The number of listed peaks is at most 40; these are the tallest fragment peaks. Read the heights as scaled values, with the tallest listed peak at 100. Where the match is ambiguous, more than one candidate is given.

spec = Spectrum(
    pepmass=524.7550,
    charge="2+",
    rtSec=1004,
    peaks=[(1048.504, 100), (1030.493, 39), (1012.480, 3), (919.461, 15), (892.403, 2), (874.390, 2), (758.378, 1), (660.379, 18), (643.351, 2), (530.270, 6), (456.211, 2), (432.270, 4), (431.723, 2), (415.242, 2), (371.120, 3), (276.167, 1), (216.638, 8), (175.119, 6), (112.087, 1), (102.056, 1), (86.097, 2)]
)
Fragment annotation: y1 +R (175.12) | y3 +TR (432.27) | y5 +ID (660.38) | y7++ +SD (431.72) | y8 +G (919.46) | b8 (874.39) | y3-NH3 (415.24) | y4-NH3 (530.27) | y5-NH3 (643.35) | y6-NH3 (758.38) | b4-H2O (371.12) | a1 (102.06) | prec (1048.50) | imm. L/I (86.10) | imm. R-NH3 (112.09)
Interpretation: EGSDIDTRR, probability 98%
Chemical formula: C40H69N15O18
Calculated mass: 1047.4945 Da
Error: +0.9 ppm
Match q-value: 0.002
Protein match: Exportin-2 (CSE1L, P55060)
Protein positions: 375-383
Precursor neutral mass: 1047.495 Da
Stretches of unproven order: S3-D4, I5-D6, T7-R8

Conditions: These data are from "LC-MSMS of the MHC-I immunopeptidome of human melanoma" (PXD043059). The origin of the sample is Homo sapiens. Sample conditions: extract: MHC class I immunoprecipitated peptides. Measurement was carried out with no protease digestion. Measurements were performed with orbitrap as the instrument.